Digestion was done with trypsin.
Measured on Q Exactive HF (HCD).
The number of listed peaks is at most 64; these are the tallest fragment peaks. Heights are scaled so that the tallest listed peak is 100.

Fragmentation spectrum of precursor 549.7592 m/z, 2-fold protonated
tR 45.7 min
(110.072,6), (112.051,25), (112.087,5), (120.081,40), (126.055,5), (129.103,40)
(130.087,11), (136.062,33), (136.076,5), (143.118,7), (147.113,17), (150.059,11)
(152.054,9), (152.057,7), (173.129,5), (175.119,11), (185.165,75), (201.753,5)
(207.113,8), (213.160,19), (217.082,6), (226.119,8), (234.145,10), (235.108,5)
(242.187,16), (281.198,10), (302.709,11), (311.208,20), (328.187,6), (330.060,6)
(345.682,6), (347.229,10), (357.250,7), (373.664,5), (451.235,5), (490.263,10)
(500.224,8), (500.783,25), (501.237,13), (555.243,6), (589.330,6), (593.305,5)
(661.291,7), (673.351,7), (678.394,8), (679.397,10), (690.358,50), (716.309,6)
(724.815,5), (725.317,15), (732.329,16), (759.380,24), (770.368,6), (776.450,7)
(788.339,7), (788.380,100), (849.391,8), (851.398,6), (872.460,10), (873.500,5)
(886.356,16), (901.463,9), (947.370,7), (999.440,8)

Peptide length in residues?
9 amino acid residues.

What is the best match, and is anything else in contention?
VIDS(+79.97)QELSK, probability 98%

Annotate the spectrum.
| m/z | ion |
|---|---|
| 129.103 | y(1)-H2O |
| 130.087 | y(1)-NH3 |
| 147.113 | y(1) |
| 185.165 | a(2) |
| 213.160 | b(2) |
| 234.145 | y(2) |
| 328.187 | b(3) |
| 347.229 | y(3) |
| 451.235 | y(8)-H3PO4(2+) |
| 500.224 | y(8)(2+) |
| 673.351 | y(6)-H3PO4 |
| 788.380 | y(7)-H3PO4 |
| 886.356 | y(7) |
| 901.463 | y(8)-H3PO4 |
| 999.440 | y(8) |